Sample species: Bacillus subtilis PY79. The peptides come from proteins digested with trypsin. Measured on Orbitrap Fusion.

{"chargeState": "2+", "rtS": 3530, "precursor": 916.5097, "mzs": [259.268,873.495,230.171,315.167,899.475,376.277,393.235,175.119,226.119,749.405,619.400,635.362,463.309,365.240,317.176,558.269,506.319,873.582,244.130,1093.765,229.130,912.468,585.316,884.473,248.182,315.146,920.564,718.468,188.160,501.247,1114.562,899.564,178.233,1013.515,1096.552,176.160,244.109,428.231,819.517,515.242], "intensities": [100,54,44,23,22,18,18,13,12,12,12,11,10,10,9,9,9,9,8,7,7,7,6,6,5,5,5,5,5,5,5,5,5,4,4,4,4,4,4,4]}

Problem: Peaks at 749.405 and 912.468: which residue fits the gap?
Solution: Measured gap 163.063 versus residue mass 163.063: a match to tyrosine (Y).

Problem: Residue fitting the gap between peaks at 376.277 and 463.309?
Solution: Measured gap 87.032 versus residue mass 87.032: a match to serine (S).

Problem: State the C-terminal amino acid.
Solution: That is lysine (K).

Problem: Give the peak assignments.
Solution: {"230.171": "whole tag", "376.277": "y1", "393.235": "b1", "226.119": "int. GVS-H2O", "749.405": "b4", "619.400": "y4", "635.362": "b3", "463.309": "y2", "365.240": "a1", "506.319": "b2", "244.130": "int. GVS", "912.468": "b5", "884.473": "a5", "920.564": "y7", "718.468": "y5", "1114.562": "b7", "1013.515": "b6", "1096.552": "b7-H2O", "819.517": "y6"}

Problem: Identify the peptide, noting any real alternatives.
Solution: {"(+229.16)-YLENYTTVGVSK(+229.16)": 0.99}

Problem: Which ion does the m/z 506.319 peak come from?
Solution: The annotation at m/z 506.319 is b2, which stands for the first 2 residues (YL), charge 1+.